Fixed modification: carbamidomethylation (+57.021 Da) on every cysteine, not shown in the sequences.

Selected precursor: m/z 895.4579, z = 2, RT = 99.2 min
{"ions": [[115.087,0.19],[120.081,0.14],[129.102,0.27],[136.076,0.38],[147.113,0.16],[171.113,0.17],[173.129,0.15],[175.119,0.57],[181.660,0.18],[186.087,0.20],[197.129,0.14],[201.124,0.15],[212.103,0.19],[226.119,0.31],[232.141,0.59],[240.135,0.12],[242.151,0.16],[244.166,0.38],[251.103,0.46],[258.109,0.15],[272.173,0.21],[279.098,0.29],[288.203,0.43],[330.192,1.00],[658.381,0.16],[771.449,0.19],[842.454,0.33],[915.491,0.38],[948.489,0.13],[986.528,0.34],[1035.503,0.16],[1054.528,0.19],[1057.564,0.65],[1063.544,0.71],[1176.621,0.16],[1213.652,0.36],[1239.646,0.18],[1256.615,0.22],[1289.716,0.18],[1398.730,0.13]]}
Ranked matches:
1. DYIGQGVAAGAELVVDGR [high, 99%]
Theoretical neutral mass: 1788.9006 Da | Error: +0.3 ppm | Share of listed intensity explained: 39% | Order taken from the database: D1-Y2, G4-Q5, G6-V7, G10-D16
Peak identities: 136.076 [imm. Y], 175.119 [y1], 232.141 [y2], 242.151 [internal VAA], 251.103 [a2], 258.109 [internal GAE], 279.098 [b2], 915.491 [y9], 986.528 [y10], 1057.564 [y11], 1213.652 [y13], 1398.730 [y15]

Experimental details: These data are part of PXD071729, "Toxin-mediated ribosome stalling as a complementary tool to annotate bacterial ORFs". The sample was obtained from Mycobacterium tuberculosis H37Rv. Proteins were cut into peptides with trypsin. Tandem mass spectra were obtained on Orbitrap Eclipse.